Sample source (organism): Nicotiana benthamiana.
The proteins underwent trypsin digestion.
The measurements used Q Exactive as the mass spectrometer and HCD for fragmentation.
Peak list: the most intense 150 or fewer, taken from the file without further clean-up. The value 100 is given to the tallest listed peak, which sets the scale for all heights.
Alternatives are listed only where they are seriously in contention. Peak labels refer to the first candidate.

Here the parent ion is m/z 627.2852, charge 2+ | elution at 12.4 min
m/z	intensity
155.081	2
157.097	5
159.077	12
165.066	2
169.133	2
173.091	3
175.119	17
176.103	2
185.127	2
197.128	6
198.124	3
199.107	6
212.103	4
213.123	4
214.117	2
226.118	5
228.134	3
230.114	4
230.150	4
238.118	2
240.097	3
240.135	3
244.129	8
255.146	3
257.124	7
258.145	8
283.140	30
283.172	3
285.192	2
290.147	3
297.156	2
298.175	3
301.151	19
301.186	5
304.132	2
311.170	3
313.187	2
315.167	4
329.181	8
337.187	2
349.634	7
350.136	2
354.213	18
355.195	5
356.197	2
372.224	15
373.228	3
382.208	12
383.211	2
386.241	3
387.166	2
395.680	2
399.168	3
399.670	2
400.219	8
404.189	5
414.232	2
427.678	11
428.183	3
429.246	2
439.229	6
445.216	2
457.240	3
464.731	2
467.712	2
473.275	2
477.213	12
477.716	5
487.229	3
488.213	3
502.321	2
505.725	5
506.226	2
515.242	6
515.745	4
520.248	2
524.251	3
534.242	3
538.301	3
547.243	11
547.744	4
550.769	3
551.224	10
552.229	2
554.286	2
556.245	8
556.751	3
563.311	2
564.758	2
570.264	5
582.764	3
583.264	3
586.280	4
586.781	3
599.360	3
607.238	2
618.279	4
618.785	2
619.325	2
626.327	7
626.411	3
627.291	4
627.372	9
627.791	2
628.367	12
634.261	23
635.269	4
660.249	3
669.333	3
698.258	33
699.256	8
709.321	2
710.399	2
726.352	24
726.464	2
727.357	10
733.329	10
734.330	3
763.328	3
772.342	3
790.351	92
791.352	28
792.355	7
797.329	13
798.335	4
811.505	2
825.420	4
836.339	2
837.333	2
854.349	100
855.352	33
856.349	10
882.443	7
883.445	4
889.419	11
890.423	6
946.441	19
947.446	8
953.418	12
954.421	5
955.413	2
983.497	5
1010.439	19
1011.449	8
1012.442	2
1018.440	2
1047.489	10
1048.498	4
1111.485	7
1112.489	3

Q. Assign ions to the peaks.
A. y1+ +R (175.119) | y2+ +D (290.147) | y3+ +N (404.189) | y4+ +M(+15.99) (551.224) | y5+ +M(+15.99) (698.258) | y6+ +V (797.329) | y6++ (399.168) | y7+ +G (854.349) | y7++ (427.678) | y8+ +V (953.418) | y8++ (477.213) | y9+ +G (1010.439) | y9++ (505.725) | y10+ +T (1111.485) | y10++ (556.245) | b3+ +AAT (244.129) | b4+ +G (301.151) | b5+ +V (400.219) | b6+ +G (457.240) | y3-NH3+ (387.166) | y4-CH4SO+ (487.229) | y5-CH4SO+ (634.261) | y6-CH4SO+ (733.329) | y7-CH4SO+ (790.351) | y7-H2O+ (836.339) | y7-CH4SO++ (395.680) | y8-CH4SO+ (889.419) | y8-CH4SO++ (445.216) | y9-CH4SO+ (946.441) | y10-CH4SO+ (1047.489) | y10-CH4SO++ (524.251) | y10-H2O++ (547.243) | y11-H2O++ (582.764) | b3-H2O+ (226.118) | b4-H2O+ (283.140) | b5-H2O+ (382.208) | b6-H2O+ (439.229) | b7-H2O+ (538.301) | a5+ (372.224) | a6+ (429.246) | precursor-H2O++ (618.279) | AT-H2O internal (155.081) | GV internal (157.097) | TG internal (159.077) | AT internal (173.091) | ATG-H2O internal (212.103) | GVG internal (214.117) | ATG internal (230.114) | TGV-H2O internal (240.135) | TGV internal (258.145) | GVM(+15.99) internal (304.132) | GVGV internal (313.187) | TGVG internal (315.167) | ATGV internal (329.181) | a5+ 13C (373.228) | b5-H2O+ 13C (383.211) | y6++ 13C (399.670) | y7++ 13C (428.183) | y8++ 13C (477.716) | y9++ 13C (506.226) | y10-H2O++ 13C (547.744) | y4+ 13C (552.229) | y10++ 13C (556.751) | y11-H2O++ 13C (583.264) | precursor-H2O++ 13C (618.785) | y5-CH4SO+ 13C (635.269) | y5+ 13C (699.256) | y6-CH4SO+ 13C (734.330) | y7-CH4SO+ 13C (791.352) | y7-CH4SO+ 13C2 (792.355) | y6+ 13C (798.335) | y7+ 13C (855.352) | y7+ 13C2 (856.349) | y8-CH4SO+ 13C (890.423) | y9-CH4SO+ 13C (947.446) | y8+ 13C (954.421) | y9+ 13C (1011.449) | y10-CH4SO+ 13C (1048.498) | y10+ 13C (1112.489)

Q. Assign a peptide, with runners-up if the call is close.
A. AATGVGVM(+15.99)M(+15.99)NDR (0.99)

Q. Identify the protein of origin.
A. S-(hydroxymethyl)glutathione dehydrogenase (LOC104239734, A0A1U7Y0I8, Nicotiana sylvestris), residues 118 to 129; number of other genes with the same peptide: 1.

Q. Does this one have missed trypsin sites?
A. None.

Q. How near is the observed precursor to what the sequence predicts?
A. Calculated m/z 627.2843 implies an error of +1.5 ppm.

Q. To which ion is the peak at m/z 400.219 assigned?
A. The peak at m/z 400.219 is b5+: the first 5 residues (AATGV), charge 1+.